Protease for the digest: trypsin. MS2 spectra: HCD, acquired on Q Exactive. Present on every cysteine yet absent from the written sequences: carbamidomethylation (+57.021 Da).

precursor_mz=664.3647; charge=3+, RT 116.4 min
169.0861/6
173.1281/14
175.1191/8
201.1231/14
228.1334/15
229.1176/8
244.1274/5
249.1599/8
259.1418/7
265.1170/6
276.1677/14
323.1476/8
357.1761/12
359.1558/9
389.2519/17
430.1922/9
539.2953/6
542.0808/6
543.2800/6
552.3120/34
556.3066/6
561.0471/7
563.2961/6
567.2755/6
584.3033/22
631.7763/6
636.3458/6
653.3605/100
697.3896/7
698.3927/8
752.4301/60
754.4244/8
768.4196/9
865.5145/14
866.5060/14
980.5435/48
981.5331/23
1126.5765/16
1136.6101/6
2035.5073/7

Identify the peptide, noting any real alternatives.
1. VQENLLASGVDLVTYITR - very strong

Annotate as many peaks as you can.
internal VT-CO = 173.1281 | y1 = 175.1191 | internal VT = 201.1231 | b2 = 228.1334 | internal DL = 229.1176 | internal SGV = 244.1274 | y2-NH3 = 259.1418 | internal TY = 265.1170 | y2 = 276.1677 | b3 = 357.1761 | internal SGVD = 359.1558 | y3 = 389.2519 | y4 = 552.3120 | a5 = 556.3066 | b5-NH3 = 567.2755 | b5 = 584.3033 | y5-NH3 = 636.3458 | y5 = 653.3605 | b6 = 697.3896 | y6 = 752.4301 | b7 = 768.4196 | y7 = 865.5145 | y8 = 980.5435 | b11 = 1126.5765

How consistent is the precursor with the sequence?
The computed m/z is 664.3651; the error is therefore -0.6 ppm.